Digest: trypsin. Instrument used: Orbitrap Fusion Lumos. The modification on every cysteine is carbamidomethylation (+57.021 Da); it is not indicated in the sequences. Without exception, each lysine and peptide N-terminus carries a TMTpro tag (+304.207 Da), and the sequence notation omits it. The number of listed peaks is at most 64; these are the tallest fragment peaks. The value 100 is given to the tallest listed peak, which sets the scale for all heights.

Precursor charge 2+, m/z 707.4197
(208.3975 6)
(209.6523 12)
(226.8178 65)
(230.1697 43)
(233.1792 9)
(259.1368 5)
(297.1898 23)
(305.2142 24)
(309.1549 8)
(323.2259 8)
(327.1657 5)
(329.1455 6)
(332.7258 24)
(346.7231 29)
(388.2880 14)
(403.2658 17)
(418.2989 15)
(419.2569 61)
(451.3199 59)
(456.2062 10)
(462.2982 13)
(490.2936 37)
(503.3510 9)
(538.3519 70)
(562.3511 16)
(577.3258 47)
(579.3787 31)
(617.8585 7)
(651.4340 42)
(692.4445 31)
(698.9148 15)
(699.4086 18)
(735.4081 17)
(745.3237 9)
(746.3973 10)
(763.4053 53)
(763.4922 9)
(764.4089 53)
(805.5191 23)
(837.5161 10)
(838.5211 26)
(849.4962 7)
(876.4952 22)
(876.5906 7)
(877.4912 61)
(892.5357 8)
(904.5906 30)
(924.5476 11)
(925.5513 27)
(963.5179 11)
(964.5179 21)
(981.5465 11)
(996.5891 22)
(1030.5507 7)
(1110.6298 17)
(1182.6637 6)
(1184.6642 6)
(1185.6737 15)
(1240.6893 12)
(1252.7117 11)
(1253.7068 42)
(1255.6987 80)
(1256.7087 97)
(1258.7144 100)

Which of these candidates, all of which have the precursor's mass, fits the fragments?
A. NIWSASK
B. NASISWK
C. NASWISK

Choose C, NASWISK. Matched b and y ions per candidate: 5 for A, 7 for B and 11 for C.

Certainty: confident, 99%
Fragment annotation: 305.2142 -> tag ion; 419.2569 -> b1; 451.3199 -> y1; 462.2982 -> a2; 490.2936 -> b2; 538.3519 -> y2; 577.3258 -> b3; 651.4340 -> y3; 735.4081 -> a4; 763.4053 -> b4; 837.5161 -> y4; 876.4952 -> b5; 924.5476 -> y5; 963.5179 -> b6